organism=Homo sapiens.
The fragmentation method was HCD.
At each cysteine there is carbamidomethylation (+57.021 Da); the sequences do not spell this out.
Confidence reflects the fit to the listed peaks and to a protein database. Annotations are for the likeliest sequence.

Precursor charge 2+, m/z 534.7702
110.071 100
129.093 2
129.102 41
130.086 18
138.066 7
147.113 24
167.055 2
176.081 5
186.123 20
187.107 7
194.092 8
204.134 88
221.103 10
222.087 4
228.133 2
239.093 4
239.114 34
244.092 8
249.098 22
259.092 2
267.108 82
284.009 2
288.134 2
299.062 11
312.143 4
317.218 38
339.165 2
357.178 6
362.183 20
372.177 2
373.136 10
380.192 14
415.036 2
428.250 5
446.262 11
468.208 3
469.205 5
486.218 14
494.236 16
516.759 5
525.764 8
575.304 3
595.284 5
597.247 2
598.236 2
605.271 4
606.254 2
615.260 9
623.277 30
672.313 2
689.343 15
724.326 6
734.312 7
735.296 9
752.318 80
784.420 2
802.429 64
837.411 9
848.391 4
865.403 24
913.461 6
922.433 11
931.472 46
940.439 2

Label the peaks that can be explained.
m/z 110.071: imm(H)
m/z 204.134: y2
m/z 267.108: b2
m/z 752.318: b6
m/z 802.429: y7
m/z 931.472: y8
m/z 129.102: y1-H2O
m/z 317.218: y3
m/z 239.114: a2
m/z 623.277: b5
m/z 865.403: b7
m/z 147.113: y1
m/z 249.098: b2-H2O
m/z 186.123: y2-H2O
m/z 362.183: b3-H2O
m/z 130.086: y1-NH3
m/z 494.236: b4
m/z 689.343: y6
m/z 486.218: ELNE internal
m/z 380.192: b3
m/z 922.433: b8
m/z 446.262: y4
m/z 373.136: NEE internal
m/z 735.296: b6-NH3
m/z 837.411: a7
m/z 525.764: parent-H2O++
m/z 244.092: NE internal
m/z 734.312: b6-H2O
m/z 187.107: y2-NH3
m/z 724.326: a6
m/z 357.178: ELN internal
m/z 913.461: y8-H2O
m/z 428.250: y4-H2O
m/z 595.284: a5
m/z 312.143: b5++
m/z 605.271: b5-H2O
m/z 575.304: y5
m/z 339.165: ELN-H2O internal
m/z 259.092: EE internal
m/z 672.313: y6-NH3
m/z 228.133: LN internal
m/z 606.254: b5-NH3
m/z 784.420: y7-H2O
m/z 372.177: EEI internal

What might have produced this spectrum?
- HELNEEIGK [very high, 99%]